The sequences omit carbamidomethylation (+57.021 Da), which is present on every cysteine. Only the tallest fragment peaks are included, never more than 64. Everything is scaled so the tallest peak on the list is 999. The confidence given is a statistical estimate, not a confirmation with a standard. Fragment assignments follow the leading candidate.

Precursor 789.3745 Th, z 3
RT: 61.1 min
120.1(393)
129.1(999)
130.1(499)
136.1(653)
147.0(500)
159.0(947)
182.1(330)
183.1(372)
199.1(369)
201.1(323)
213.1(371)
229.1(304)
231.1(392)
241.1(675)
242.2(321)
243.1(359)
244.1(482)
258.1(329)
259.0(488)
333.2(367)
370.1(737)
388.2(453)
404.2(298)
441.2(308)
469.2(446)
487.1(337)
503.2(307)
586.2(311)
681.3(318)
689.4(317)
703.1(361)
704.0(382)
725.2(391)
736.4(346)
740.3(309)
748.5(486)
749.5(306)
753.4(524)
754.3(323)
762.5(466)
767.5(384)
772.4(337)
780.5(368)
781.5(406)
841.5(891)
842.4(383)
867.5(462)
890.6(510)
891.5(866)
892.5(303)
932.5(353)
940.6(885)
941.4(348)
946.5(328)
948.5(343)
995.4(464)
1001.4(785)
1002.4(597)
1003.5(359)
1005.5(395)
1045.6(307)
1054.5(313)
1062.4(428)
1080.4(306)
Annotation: 147.0 = y1 | 159.0 = W immonium | 231.1 = a2 | 259.0 = b2 | 333.2 = y2 | 388.2 = b3 | 404.2 = y3 | 487.1 = b4 | 503.2 = y4 | 586.2 = b5 | 689.4 = y6 | 748.5 = y13^2 | 841.5 = y14^2 | 932.5 = b16^2 | 940.6 = y16^2 | 1001.4 = y9 | 1002.4 = y9 M+1 | 1054.5 = y18^2
Call: EEEVVVWNENHPTNGEVAWK (99%)
Calculated monoisotopic mass: 2365.0975 Da; Error: +1.8 ppm; Share of listed intensity explained: 32%; Protein match: Aminotransferase class V domain-containing protein (A0A913Y9N0); Species: Exaiptasia diaphana; Neutral mass: 2365.102 Da

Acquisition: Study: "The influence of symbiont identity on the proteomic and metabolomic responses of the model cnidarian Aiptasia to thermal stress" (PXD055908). Sample species: Exaiptasia diaphana. Sample conditions: material: host tissue fraction (symbionts removed). Enzyme used for proteolysis: trypsin. Instrument = Orbitrap Fusion Lumos; fragmentation = HCD. The fragment scans are low resolution (about ±0.5 m/z).